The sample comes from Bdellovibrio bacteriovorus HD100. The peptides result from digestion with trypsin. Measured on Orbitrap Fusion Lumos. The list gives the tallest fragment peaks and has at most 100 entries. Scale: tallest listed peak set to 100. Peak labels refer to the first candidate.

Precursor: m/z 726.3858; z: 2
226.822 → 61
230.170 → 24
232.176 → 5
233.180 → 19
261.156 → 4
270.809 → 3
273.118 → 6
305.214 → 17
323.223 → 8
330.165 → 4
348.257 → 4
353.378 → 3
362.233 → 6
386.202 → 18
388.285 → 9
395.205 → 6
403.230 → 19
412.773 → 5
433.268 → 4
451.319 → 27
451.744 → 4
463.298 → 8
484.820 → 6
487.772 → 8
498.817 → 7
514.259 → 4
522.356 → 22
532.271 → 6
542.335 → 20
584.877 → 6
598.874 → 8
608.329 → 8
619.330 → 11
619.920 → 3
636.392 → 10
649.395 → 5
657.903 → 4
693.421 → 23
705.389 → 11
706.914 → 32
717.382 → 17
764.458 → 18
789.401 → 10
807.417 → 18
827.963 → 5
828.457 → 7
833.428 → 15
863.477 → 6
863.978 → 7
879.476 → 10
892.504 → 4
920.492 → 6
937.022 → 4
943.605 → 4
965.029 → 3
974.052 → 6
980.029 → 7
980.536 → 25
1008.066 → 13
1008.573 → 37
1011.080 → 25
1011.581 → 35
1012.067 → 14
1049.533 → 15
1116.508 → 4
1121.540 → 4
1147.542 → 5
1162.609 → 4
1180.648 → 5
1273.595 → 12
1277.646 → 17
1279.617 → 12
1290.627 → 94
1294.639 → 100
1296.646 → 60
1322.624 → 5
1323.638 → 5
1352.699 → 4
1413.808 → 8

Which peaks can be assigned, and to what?
403.230 y3 +LDR | 532.271 y4 +E | 833.428 y7 +TSI | 362.233 b1 +(tmtpro)-G | 433.268 b2 +A | 619.330 b4 +GE | 807.417 b6 +TS | 920.492 b7 +I | 1049.533 b8 +E | 1162.609 b9 +L | 1277.646 b10 +D | 273.118 y2-NH3 | 386.202 y3-NH3 | 514.259 y4-H2O | 789.401 b6-H2O | 717.382 parent-H2O++ | 305.214 whole tag

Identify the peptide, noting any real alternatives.
(tmtpro)-GAGETSIELDR
Confidence: firm
Other contenders: nothing close

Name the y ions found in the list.
y3, y4 and y7.

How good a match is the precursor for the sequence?
Compared with the calculated m/z (726.3867), the error amounts to -1.2 ppm.

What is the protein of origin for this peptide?
GTPase HflX (hflX, Q6MIB6), residues 208 to 218.

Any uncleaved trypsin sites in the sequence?
None.